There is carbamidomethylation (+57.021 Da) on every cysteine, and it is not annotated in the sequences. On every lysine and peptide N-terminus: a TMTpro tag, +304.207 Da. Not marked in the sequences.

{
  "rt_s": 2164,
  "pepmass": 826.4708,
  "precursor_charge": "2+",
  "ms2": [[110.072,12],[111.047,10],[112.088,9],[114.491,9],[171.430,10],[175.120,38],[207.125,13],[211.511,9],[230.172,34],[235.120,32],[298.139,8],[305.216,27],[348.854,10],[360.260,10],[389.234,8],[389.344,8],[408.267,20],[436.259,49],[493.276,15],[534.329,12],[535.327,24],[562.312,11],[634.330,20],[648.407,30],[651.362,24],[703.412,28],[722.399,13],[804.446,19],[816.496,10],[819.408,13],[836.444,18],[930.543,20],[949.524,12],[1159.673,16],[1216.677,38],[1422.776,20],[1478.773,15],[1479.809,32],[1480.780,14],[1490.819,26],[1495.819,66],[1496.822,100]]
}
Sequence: MGPLINAPHLER (99%)
Molecular formula: C67[13C]7H123N19[15N]2O19S; Calculated monoisotopic mass: 1650.9200 Da; Share of listed intensity explained: 42%; Backbone bonds with an ion: 7 of 11; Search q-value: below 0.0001; Protein match: 4-trimethylaminobutyraldehyde dehydrogenase (Aldh9a1, Q9JLJ2); Protein positions: 327-338; Precursor neutral mass: 1650.927 Da
Fragment matches:
m/z 110.072: imm(H)
m/z 112.088: imm(R-NH3)
m/z 175.120: y1
m/z 305.216: tag ion
m/z 408.267: a1
m/z 436.259: b1
m/z 493.276: b2
m/z 634.330: y5-NH3
m/z 651.362: y5
m/z 703.412: b4
m/z 722.399: y6
m/z 816.496: b5
m/z 819.408: y7-NH3
m/z 836.444: y7
m/z 930.543: b6
m/z 949.524: y8
m/z 1159.673: y10
m/z 1216.677: y11

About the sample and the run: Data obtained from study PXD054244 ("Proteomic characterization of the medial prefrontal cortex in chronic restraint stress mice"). Organism of origin: Mus musculus. Experimental condition: material: medial prefrontal cortex. Protease: trypsin. Acquisition instrument: Orbitrap Fusion Lumos.